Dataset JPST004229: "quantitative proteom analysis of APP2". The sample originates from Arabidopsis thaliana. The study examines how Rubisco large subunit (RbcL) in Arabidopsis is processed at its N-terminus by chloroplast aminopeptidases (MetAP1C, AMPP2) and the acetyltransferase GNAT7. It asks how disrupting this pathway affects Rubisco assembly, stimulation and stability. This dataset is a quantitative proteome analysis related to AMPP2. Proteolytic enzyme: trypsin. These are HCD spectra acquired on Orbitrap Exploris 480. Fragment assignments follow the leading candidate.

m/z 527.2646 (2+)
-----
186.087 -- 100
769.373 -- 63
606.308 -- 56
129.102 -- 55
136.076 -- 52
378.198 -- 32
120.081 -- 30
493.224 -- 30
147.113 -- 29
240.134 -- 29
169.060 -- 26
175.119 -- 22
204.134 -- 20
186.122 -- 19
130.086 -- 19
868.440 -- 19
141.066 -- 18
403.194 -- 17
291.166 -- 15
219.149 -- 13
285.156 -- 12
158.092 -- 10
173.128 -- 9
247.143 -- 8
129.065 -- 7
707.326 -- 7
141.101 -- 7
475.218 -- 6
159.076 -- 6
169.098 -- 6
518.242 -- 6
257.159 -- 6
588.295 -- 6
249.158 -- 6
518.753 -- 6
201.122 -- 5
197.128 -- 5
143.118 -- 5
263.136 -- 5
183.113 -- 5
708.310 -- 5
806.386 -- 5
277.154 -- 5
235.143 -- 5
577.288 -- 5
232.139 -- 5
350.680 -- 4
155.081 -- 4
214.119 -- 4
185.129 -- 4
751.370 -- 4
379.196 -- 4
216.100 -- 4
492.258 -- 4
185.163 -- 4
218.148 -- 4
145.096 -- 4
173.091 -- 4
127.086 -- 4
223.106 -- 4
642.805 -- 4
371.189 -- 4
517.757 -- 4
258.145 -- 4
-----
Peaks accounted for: 147.113 [y1 +K] | 204.134 [y2 +G] | 291.166 [y3 +S] | 378.198 [y4 +S] | 493.224 [y5 +D] | 606.308 [y6 +L] | 769.373 [y7 +Y] | 868.440 [y8 +V] | 186.087 [b2 +AN] | 285.156 [b3 +V] | 129.102 [y1-H2O] | 130.086 [y1-NH3] | 186.122 [y2-H2O] | 475.218 [y5-H2O] | 588.295 [y6-H2O] | 169.060 [b2-NH3] | 158.092 [a2] | 257.159 [a3] | 518.753 [prec-NH3++] | 214.119 [int. NV] | 235.143 [int. VY-CO] | 249.158 [int. YL-CO] | 263.136 [int. VY] | 277.154 [int. YL] | 136.076 [Y immonium]
ID: ANVYLDSSGK
Reliability: very strong
Alternative assignments: none close
Mods: none
Molecular formula: C45H72N12O17
Calculated monoisotopic mass: 1052.5138 Da
Mass error: +0.8 ppm
Explained intensity: 67%
Cleavages seen: 8 of 9